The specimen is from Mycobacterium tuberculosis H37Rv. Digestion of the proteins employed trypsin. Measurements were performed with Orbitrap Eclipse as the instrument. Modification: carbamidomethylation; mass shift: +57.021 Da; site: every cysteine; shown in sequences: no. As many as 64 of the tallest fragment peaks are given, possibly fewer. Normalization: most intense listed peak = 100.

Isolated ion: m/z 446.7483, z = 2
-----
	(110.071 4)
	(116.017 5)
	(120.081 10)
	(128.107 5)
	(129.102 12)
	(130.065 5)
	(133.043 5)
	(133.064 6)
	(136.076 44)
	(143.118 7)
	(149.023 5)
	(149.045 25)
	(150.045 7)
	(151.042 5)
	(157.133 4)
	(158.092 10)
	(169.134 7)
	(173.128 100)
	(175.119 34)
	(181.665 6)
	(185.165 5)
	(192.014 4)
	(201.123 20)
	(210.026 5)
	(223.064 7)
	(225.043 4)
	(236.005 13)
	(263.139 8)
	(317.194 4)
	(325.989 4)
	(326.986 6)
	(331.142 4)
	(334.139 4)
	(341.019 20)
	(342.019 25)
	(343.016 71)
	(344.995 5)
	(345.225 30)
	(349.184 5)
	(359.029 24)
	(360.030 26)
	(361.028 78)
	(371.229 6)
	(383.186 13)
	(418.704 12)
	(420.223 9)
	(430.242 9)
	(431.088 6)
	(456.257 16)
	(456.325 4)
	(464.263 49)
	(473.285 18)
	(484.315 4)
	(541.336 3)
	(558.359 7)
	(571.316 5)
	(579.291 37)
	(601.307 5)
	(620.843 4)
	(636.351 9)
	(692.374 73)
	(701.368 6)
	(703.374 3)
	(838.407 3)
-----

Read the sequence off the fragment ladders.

Converting the precursor at m/z 446.7483 (2+) to neutral mass gives 891.482 Da.

y series, read from the C-terminus, starting from water plus a proton (19.018):
y1 175.119: +156.101 = R
y3 317.194: +142.075 = tentatively A + A
y4 464.263: +147.069 = F
y5 579.291: +115.028 = D
y6 692.374: +113.083 = L/I
Going from the last y ion to the whole peptide (MH+): 200.12 = a gap consistent with L/I + S, or T + V

Together the steps give [200.12]LDF[142.075]R, with each open stretch written as its mass. Leu and Ile weigh the same, so both are written L.

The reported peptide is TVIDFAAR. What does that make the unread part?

200.12: TV, 200.116 by calculation
142.075: AA, 142.074 by calculation
Calculated mass 891.481 Da; observed 891.482 Da.

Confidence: 0.98
Annotation: y1 (175.119); y3 (317.194); y4 (464.263); y5 (579.291); y6 (692.374); b2 (201.123); y1-NH3 (158.092); a2 (173.128); internal DFA (334.139); imm. F (120.081)